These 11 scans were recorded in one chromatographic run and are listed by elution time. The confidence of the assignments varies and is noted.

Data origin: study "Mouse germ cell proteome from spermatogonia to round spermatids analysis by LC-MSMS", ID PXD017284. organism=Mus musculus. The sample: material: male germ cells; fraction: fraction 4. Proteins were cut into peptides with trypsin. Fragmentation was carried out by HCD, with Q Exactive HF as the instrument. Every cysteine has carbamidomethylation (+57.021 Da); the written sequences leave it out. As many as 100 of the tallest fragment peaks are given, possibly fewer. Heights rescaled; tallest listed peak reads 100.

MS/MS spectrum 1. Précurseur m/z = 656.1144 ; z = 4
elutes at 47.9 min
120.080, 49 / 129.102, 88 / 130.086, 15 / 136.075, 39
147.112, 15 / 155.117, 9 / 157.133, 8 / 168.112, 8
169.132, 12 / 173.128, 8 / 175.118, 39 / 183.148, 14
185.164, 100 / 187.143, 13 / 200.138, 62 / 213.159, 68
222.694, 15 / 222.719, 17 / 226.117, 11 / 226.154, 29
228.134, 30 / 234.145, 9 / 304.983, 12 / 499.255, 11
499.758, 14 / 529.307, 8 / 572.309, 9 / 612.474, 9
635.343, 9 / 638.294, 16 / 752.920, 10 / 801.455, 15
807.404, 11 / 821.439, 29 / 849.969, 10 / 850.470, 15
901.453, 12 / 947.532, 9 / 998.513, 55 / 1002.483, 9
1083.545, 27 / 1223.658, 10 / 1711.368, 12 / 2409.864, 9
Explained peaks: 175.12 -> y1; 185.16 -> a2; 213.16 -> b2; 499.76 -> y10(2+); 529.31 -> y5; 752.92 -> y15(2+); 801.46 -> y16(2+); 849.97 -> y17(2+); 850.47 -> y17(2+) isotope; 901.45 -> y9; 998.51 -> y10; 1223.66 -> y12
Call: LVGTNN(+0.98)KPPPPPIAPKPDIGSASVPR at M+1 0.45; LVGTN(+0.98)NKPPPPPIAPKPDIGSASVPR at M+1 0.40
Precursor neutral mass: 2620.428 Da (M+1 peak)

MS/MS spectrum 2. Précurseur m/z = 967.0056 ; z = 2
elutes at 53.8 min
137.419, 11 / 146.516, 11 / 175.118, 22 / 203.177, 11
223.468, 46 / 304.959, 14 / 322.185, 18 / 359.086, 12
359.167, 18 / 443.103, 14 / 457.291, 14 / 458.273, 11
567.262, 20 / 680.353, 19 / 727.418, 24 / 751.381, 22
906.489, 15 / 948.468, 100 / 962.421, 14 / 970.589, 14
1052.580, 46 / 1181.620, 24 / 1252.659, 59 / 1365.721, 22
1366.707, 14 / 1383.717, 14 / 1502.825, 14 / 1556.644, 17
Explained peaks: 175.12 -> y1; 322.19 -> int AHL; 359.17 -> b3; 457.29 -> y4; 567.26 -> b5; 680.35 -> b6; 727.42 -> y7; 751.38 -> b7; 1052.58 -> y10; 1181.62 -> y11; 1252.66 -> y12; 1502.83 -> y14
Call: NPFAHLAEPLDAAQPGKR at M+1 0.99
Mods: none
Elemental formula: C86H134N26O25
Calculated mass: 1931.0013 Da
Matched intensity: 47%
Precursor neutral mass: 1931.997 Da (M+1 peak)

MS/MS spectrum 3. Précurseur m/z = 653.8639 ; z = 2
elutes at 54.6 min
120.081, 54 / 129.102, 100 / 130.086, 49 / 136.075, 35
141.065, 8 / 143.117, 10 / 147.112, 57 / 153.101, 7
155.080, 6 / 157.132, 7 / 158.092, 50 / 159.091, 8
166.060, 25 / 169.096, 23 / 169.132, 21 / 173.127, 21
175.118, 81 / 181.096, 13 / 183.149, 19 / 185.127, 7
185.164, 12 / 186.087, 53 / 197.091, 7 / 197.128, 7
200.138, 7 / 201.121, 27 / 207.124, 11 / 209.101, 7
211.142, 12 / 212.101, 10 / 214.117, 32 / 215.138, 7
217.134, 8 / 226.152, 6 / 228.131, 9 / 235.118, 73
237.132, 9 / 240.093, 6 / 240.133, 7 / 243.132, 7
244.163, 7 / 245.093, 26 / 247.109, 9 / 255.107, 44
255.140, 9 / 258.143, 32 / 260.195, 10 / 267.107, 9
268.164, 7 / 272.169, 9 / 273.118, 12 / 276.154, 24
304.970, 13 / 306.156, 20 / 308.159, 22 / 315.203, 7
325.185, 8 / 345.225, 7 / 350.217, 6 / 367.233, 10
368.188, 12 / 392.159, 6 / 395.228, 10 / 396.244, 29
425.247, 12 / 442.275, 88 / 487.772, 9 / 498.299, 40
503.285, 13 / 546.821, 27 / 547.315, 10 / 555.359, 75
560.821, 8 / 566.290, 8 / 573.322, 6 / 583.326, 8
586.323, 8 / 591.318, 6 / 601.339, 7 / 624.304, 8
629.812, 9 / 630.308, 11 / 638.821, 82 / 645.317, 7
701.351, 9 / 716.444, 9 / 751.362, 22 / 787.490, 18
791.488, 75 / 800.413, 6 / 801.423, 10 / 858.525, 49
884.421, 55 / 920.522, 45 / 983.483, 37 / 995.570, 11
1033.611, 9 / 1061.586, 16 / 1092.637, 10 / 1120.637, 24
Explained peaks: 158.09 -> a2; 175.12 -> y1; 186.09 -> b2; 255.11 -> b3-18; 268.16 -> int LPG; 273.12 -> b3; 345.23 -> y3; 350.22 -> int HVL; 367.23 -> int VLPG; 368.19 -> b4-18; 396.24 -> y7(2+); 425.25 -> y4-17; 442.28 -> y4; 555.36 -> y5; 560.82 -> y10(2+); 751.36 -> b7; 791.49 -> y7; 920.52 -> y8; 1033.61 -> y9; 1120.64 -> y10
Call: NASLEHVLPGLR at M+1 0.99
Mods: none
Elemental formula: C57H96N18O17
Calculated mass: 1304.7201 Da
Matched intensity: 32%
Precursor neutral mass: 1305.713 Da (M+1 peak)

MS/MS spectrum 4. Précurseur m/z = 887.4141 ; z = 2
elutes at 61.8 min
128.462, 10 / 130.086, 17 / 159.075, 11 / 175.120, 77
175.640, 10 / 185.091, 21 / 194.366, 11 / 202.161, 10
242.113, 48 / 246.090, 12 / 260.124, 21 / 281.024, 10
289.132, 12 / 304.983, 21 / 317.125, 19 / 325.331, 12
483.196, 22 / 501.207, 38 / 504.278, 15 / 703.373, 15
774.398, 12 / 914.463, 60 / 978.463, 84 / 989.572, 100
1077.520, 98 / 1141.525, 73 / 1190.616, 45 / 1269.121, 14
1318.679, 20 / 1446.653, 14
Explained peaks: 159.08 -> int TG; 175.12 -> y1; 185.09 -> b2-18; 242.11 -> b3-18; 246.09 -> int GMG; 260.12 -> b3; 317.13 -> int GMGA; 501.21 -> b6-18; 504.28 -> y4; 703.37 -> y6; 774.40 -> y7; 914.46 -> y9-64; 978.46 -> y9; 1141.53 -> y10; 1190.62 -> y11-64; 1318.68 -> y13-64
Call: TTGMGAIYGM(+15.99)AQATIDR at M+1 0.90
Mods: oxidation on M10
Elemental formula: C73H121N21O26S2
Calculated mass: 1771.8233 Da
Matched intensity: 61%
Precursor neutral mass: 1772.814 Da (M+1 peak)

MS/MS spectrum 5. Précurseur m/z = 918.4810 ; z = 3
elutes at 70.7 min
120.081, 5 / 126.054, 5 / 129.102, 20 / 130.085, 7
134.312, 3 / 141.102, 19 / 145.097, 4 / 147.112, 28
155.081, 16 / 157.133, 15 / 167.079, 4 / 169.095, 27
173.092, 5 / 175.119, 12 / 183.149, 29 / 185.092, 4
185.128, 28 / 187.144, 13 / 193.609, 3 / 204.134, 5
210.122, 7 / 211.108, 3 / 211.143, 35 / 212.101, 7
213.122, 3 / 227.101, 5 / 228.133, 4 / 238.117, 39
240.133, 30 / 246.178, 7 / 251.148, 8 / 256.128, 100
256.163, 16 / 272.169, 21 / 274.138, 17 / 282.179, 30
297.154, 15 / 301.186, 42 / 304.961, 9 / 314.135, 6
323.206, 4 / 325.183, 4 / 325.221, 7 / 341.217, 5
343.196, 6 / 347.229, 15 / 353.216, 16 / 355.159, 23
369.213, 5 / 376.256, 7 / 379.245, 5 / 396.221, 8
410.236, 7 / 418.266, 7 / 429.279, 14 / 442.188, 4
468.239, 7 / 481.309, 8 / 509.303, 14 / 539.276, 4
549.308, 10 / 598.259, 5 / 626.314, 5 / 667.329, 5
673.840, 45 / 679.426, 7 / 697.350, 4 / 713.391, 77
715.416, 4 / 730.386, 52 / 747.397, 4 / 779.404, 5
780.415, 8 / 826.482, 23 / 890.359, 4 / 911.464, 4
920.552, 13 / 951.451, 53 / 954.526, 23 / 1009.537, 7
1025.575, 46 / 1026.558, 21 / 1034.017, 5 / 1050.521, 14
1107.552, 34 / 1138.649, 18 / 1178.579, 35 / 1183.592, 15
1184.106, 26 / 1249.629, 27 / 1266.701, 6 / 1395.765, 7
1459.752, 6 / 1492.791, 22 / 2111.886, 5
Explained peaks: 120.08 -> Imm-F; 129.10 -> y1-18; 130.09 -> y1-17; 145.10 -> a2; 147.11 -> y1; 155.08 -> b2-18; 173.09 -> b2; 204.13 -> y2; 256.13 -> b3-18; 274.14 -> b3; 301.19 -> y3; 369.21 -> b4-18; 429.28 -> y4; 679.43 -> y6; 920.55 -> y8; 1183.59 -> y20(2+)
Call: ATTLPTDFHYETDNLIQLHLKPGK at M+1 0.90
Mods: none
Elemental formula: C125H194N32O38
Calculated mass: 2751.4232 Da
Matched intensity: 21%
Precursor neutral mass: 2752.421 Da (M+1 peak)

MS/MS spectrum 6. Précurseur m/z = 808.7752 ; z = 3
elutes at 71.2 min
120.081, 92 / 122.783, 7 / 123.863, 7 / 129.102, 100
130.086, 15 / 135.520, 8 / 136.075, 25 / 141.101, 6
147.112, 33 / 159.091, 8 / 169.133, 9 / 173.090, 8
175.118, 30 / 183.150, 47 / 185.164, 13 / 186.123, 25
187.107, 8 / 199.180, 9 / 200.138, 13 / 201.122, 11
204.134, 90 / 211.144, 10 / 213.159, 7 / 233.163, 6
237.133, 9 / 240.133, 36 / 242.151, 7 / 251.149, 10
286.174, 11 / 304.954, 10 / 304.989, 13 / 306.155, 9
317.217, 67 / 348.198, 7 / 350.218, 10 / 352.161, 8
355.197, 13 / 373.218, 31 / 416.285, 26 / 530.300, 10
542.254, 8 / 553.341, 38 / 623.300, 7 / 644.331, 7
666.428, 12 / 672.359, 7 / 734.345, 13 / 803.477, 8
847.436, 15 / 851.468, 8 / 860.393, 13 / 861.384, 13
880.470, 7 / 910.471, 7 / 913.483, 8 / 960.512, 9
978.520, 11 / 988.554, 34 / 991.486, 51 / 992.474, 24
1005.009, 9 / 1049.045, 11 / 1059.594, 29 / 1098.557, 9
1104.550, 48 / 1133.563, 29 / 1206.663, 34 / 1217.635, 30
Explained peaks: 120.08 -> Imm-F; 129.10 -> y1-18; 130.09 -> y1-17; 147.11 -> y1; 183.15 -> int LP-28; 185.16 -> int VL-28; 186.12 -> y2-18; 187.11 -> y2-17; 201.12 -> int SL; 204.13 -> y2; 211.14 -> int LP; 213.16 -> int VL; 237.13 -> int HV; 240.13 -> b3-18; 251.15 -> int IH; 317.22 -> y3; 348.20 -> int PIH; 350.22 -> int IHV; 355.20 -> b4; 416.29 -> y4; 530.30 -> y10(2+); 553.34 -> y5; 666.43 -> y6; 734.35 -> int PIHEEQ; 803.48 -> y7; 978.52 -> y17(2+); 988.55 -> y9; 991.49 -> b9; 1059.59 -> y10; 1104.55 -> b10; 1206.66 -> y11; 1217.64 -> b11
Call: GSLPIHEEQLLFAGQHIHVLGK at M+1 0.99
Mods: none
Elemental formula: C111H175N31O30
Calculated mass: 2422.3121 Da
Matched intensity: 69%
Precursor neutral mass: 2423.304 Da (M+1 peak)

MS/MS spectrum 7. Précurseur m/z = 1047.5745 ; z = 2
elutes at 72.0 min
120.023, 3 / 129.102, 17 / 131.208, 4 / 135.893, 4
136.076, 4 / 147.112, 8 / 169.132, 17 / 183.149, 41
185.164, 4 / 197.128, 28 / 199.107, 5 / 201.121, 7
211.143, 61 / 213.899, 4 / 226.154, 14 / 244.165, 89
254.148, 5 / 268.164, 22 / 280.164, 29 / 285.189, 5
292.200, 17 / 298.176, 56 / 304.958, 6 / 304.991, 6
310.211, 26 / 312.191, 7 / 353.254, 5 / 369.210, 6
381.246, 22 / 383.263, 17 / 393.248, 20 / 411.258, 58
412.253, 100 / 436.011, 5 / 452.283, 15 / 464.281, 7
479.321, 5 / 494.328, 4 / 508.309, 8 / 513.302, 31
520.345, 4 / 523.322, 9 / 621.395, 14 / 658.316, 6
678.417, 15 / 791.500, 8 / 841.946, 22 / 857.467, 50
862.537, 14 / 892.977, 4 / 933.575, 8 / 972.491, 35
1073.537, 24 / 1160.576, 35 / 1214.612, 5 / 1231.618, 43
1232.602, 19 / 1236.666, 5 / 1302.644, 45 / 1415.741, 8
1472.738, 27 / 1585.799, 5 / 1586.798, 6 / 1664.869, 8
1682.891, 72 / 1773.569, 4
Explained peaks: 129.10 -> y1-18; 147.11 -> y1; 169.13 -> int PV-28; 183.15 -> a2; 197.13 -> int PV; 199.11 -> int TP; 201.12 -> int VT; 211.14 -> b2; 226.15 -> y2-18; 244.17 -> y2; 268.16 -> int PLG; 292.20 -> b3-18; 298.18 -> y3-17; 310.21 -> b3; 312.19 -> int TPL; 369.21 -> int TPLG; 381.25 -> int PLGL; 383.26 -> a4; 393.25 -> b4-18; 411.26 -> b4; 412.25 -> y4; 452.28 -> int PLGLA; 508.31 -> b5; 513.30 -> y5; 523.32 -> int PLGLAA; 621.40 -> b6; 678.42 -> b7; 791.50 -> b8; 841.95 -> y18(2+); 857.47 -> y9; 862.54 -> b9; 933.58 -> b10; 972.49 -> y10; 1073.54 -> y11; 1160.58 -> y12; 1231.62 -> y13; 1236.67 -> b13; 1302.64 -> y14; 1415.74 -> y15; 1664.87 -> b18-17; 1682.89 -> y18
Call: LPVTPLGLAASTN(+0.98)GSSITPAPK at M+1 0.90
Mods: deamidation on N13
Elemental formula: C93H157N23O31
Calculated mass: 2092.1416 Da
Matched intensity: 86%
Precursor neutral mass: 2093.134 Da (M+1 peak)

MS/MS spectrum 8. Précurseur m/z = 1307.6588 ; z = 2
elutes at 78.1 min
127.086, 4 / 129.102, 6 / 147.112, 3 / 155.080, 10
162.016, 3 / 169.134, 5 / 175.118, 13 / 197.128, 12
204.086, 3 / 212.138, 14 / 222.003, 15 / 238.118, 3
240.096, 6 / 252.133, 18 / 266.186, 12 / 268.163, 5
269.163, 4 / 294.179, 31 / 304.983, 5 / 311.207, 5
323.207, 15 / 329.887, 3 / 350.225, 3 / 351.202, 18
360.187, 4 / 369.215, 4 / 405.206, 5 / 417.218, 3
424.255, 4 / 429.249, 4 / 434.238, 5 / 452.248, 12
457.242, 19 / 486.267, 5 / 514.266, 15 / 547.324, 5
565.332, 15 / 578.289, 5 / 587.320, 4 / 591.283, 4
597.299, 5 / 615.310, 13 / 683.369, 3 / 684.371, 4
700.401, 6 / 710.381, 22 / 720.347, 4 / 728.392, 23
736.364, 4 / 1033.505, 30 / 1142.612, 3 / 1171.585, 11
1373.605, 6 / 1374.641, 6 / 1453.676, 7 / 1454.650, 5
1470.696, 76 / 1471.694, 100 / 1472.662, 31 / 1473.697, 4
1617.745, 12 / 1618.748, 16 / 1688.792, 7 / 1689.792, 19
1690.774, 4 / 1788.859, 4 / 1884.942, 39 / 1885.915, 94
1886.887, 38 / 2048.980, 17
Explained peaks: 127.09 -> int GP-28; 155.08 -> int GP; 175.12 -> y1; 197.13 -> b2-18; 252.13 -> int GPP; 268.16 -> int PVA; 294.18 -> int PPV; 351.20 -> b4-18; 369.22 -> b4; 405.21 -> y3; 457.24 -> int PPVY; 547.32 -> b6-18; 565.33 -> b6; 591.28 -> y4; 700.40 -> a7; 710.38 -> b7-18; 728.39 -> b7; 1033.51 -> y8; 1142.61 -> b11; 1171.59 -> y20(2+); 1374.64 -> y11; 1453.68 -> y12-18; 1454.65 -> y12-17; 1471.69 -> y12; 1618.75 -> y13; 1689.79 -> y14; 1788.86 -> y15; 1885.92 -> y16; 2048.98 -> y17
Call: LTGPPVYPVAFPPQ(+0.98)DSVQQWTER at M+1 0.85
Mods: deamidation on Q14
Elemental formula: C121H177N29O36
Calculated mass: 2612.2911 Da
Matched intensity: 56%
Precursor neutral mass: 2613.303 Da (M+1 peak)

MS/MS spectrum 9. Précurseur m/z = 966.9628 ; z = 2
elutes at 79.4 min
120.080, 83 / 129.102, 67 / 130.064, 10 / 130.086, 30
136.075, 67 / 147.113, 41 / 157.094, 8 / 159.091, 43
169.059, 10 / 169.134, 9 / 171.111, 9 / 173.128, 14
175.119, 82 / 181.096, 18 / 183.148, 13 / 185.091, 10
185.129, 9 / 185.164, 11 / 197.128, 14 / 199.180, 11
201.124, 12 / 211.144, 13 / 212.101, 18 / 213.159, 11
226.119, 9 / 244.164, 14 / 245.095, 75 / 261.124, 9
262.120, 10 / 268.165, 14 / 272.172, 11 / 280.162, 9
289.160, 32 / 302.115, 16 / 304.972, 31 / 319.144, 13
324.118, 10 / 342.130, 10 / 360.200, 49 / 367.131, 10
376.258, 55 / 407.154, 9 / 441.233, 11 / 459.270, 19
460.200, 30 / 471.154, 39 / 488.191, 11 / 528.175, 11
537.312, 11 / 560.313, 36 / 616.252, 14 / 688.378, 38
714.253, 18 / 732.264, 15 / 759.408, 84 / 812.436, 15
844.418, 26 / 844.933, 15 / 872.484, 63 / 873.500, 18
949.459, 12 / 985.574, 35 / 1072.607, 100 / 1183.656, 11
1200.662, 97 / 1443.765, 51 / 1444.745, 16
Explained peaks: 159.09 -> Imm-W; 171.11 -> int VA; 173.13 -> int SL-28; 175.12 -> y1; 185.13 -> int LA; 201.12 -> int SL; 245.10 -> int PM(+15.99); 289.16 -> y2; 302.12 -> int PM(+15.99)G; 324.12 -> b3-18; 342.13 -> b3; 360.20 -> y3; 459.27 -> y4; 471.15 -> b4-18; 488.19 -> int PM(+15.99)GW; 528.18 -> b5-18; 560.31 -> y5; 616.25 -> int PM(+15.99)GWQ; 688.38 -> y6; 714.25 -> b6-18; 732.26 -> b6; 759.41 -> y7; 872.48 -> y8; 985.57 -> y9; 1072.61 -> y10; 1200.66 -> y11; 1443.77 -> y13
Call: EDPM(+15.99)GWQSLLAQTVANR at M+1 0.99
Mods: oxidation on M4
Elemental formula: C82H130N24O28S
Calculated mass: 1930.9207 Da
Matched intensity: 55%
Precursor neutral mass: 1931.911 Da (M+1 peak)

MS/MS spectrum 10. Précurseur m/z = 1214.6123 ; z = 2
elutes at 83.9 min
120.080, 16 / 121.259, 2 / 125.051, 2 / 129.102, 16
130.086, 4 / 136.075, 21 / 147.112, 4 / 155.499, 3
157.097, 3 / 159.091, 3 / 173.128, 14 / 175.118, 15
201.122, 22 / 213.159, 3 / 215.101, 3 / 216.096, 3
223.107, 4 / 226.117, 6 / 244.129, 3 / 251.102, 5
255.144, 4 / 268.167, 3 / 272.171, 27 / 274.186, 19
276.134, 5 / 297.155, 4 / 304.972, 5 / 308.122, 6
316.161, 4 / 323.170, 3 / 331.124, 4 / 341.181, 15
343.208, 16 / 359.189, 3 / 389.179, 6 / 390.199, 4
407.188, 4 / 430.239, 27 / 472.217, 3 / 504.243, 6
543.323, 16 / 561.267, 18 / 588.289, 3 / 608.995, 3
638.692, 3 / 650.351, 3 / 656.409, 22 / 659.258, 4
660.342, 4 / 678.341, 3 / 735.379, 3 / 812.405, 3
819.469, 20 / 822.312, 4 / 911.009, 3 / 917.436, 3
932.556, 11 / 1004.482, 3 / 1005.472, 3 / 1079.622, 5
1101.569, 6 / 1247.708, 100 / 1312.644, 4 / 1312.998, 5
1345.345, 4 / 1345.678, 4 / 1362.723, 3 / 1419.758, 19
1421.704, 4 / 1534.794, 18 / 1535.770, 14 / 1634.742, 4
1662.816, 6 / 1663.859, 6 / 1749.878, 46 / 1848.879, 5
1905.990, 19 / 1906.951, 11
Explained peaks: 120.08 -> Imm-F; 129.10 -> int GV-28; 136.08 -> Imm-Y; 157.10 -> int GV; 173.13 -> a2; 175.12 -> y1; 201.12 -> b2; 216.10 -> int SQ; 223.11 -> int SY-28; 226.12 -> int GVS-18; 244.13 -> int GVS; 251.10 -> int SY; 255.14 -> y2-17; 272.17 -> y2; 308.12 -> int SYG; 331.12 -> int SQD; 341.18 -> b4-18; 343.21 -> y3; 359.19 -> b4; 430.24 -> y4; 504.24 -> b5-18; 543.32 -> y5; 561.27 -> b6-18; 650.35 -> a7; 656.41 -> y6; 660.34 -> b7-18; 678.34 -> b7; 819.47 -> y7; 932.56 -> y8; 1079.62 -> y9; 1247.71 -> y11; 1362.72 -> y12; 1419.76 -> y13; 1534.79 -> y14; 1749.88 -> y16; 1905.99 -> y18
Call: SLASYGVSQDGDPAFLYLLSAPR at M+1 0.99
Mods: none
Elemental formula: C110H167N27O35
Calculated mass: 2426.2118 Da
Matched intensity: 74%
Precursor neutral mass: 2427.210 Da (M+1 peak)

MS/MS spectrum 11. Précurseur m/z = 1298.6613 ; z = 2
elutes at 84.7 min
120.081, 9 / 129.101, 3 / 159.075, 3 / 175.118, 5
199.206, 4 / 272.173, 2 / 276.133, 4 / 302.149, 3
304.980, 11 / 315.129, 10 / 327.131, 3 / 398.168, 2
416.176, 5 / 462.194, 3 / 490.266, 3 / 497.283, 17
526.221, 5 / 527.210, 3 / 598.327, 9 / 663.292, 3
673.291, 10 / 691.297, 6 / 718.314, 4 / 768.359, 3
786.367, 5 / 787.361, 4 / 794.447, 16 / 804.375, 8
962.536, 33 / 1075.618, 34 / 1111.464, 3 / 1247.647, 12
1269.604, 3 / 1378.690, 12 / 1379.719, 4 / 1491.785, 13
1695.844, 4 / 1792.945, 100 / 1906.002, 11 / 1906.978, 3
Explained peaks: 120.08 -> Imm-F; 159.08 -> b2; 175.12 -> y1; 272.17 -> y2; 276.13 -> int QF; 302.15 -> int PGF; 315.13 -> int N(+0.98)AQ; 327.13 -> b4-18; 398.17 -> b5-18; 416.18 -> b5; 462.19 -> int N(+0.98)AQF; 497.28 -> y4; 526.22 -> b6-18; 527.21 -> b6-17; 598.33 -> y5; 673.29 -> b7-18; 691.30 -> b7; 786.37 -> b8-18; 787.36 -> b8-17; 794.45 -> y7; 804.38 -> b8; 962.54 -> y9; 1075.62 -> y10; 1247.65 -> y12; 1378.69 -> y13; 1491.79 -> y14; 1792.95 -> y17; 1906.00 -> y18
Call: TGAN(+0.98)AQFLPGFLMGDLPAPVTPQPR 0.95
Mods: deamidation on N4
Elemental formula: C118H182N30O34S
Calculated mass: 2595.3155 Da
Matched intensity: 88%
Precursor neutral mass: 2595.308 Da